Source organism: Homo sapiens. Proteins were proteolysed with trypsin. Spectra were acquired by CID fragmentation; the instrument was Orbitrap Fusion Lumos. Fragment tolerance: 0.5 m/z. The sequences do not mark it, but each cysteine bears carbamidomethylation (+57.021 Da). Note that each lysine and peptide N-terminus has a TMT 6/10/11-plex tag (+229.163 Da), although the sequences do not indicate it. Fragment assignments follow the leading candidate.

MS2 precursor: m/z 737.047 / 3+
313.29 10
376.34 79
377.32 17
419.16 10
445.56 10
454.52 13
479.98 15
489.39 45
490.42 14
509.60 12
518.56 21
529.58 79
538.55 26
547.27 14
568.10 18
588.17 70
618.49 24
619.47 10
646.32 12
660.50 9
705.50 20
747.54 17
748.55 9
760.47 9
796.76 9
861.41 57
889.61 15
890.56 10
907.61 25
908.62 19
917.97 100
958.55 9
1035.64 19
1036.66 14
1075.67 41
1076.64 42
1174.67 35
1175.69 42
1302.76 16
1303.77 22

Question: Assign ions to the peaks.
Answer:
376.34  y1
377.32  y1+i
454.52  y5^2
489.39  y2
490.42  y2+i
518.56  y6^2
529.58  b7-18^2
538.55  b7^2
568.10  y7^2
588.17  b8^2
618.49  y3
619.47  y3+i
747.54  y4
748.55  y4+i
760.47  b4
796.76  b11^2
889.61  b5
907.61  y5
958.55  b6-18
1035.64  y6
1036.66  y6+i
1075.67  b7
1174.67  b8
1302.76  b9
1303.77  y9-17

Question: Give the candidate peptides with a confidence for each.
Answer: CLQEESVVQCEELK, probability 0.99

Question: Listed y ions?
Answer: y1, y2, y3, y4, y5, y6 and y7.

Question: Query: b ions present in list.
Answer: b4, b5, b7, b8, b9 and b11.

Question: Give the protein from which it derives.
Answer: GRIP and coiled-coil domain-containing protein 2 (GCC2, Q8IWJ2), residues 817 to 830.

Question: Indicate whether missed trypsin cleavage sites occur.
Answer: None.